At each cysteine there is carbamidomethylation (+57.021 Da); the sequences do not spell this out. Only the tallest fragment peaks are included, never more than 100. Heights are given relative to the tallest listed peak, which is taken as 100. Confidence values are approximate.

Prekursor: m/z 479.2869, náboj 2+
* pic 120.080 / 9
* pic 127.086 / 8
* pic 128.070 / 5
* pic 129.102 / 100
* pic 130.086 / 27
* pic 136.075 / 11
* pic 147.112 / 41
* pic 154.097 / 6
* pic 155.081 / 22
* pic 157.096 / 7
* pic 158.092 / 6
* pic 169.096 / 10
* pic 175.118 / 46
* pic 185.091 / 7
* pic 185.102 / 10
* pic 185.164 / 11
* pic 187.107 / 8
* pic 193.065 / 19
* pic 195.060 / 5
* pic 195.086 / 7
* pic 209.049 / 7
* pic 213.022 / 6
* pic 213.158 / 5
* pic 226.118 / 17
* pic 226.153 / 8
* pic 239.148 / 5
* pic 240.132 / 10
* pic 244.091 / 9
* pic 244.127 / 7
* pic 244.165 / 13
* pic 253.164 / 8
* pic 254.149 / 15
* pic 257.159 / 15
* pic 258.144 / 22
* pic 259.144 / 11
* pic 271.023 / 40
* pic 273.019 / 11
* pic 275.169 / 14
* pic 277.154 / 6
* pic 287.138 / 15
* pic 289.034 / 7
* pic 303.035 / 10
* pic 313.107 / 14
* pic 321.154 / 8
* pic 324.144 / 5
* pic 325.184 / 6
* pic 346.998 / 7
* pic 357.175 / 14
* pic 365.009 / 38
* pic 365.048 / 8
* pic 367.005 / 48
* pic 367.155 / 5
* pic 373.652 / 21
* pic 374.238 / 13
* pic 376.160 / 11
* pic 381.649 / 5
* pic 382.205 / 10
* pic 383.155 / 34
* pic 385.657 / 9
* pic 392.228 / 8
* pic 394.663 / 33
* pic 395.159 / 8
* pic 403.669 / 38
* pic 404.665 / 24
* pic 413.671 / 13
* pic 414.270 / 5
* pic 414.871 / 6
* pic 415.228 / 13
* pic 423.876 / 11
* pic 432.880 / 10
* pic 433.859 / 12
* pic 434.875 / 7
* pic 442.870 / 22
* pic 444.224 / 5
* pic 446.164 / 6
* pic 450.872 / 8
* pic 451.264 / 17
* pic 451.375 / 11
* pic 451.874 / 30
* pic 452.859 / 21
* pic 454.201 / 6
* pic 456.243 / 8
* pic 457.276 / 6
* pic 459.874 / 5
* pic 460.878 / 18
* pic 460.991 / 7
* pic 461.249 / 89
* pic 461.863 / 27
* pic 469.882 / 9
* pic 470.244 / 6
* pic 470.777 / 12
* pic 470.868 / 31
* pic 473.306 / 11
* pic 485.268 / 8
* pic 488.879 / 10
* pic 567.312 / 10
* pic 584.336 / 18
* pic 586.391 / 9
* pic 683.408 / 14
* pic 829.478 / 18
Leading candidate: KDQIVVQK
Conf.: 99%
Alternative assignments: none
Mods: none
Molecular formula: C42H76N12O13
Theoretical neutral mass: 956.5655 Da
Precursor mass error: -6.5 ppm
Source protein: SH3 and cysteine-rich domain-containing protein 3 (Stac3, Q8BZ71)
Residues the ladder does not order: none
Matched peaks:
147.11 → y1
275.17 → y2
374.24 → y3
473.31 → y4
586.39 → y5
829.48 → y7
244.13 → b2
485.27 → b4
584.34 → b5
683.41 → b6
129.10 → y1-H2O
130.09 → y1-NH3
257.16 → y2-H2O
258.14 → y2-NH3
226.12 → b2-H2O
567.31 → b5-NH3
457.28 → a4
470.78 → p-NH3²⁺

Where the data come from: The sample was obtained from Mus musculus. Conditions of this sample: strain: C57BL/6J; material: quadriceps muscle; extract: multiplexed kinase inhibitor bead enrichment. Digestion: trypsin. The peptide ions were fragmented by HCD; the mass spectrometer was Q Exactive HF.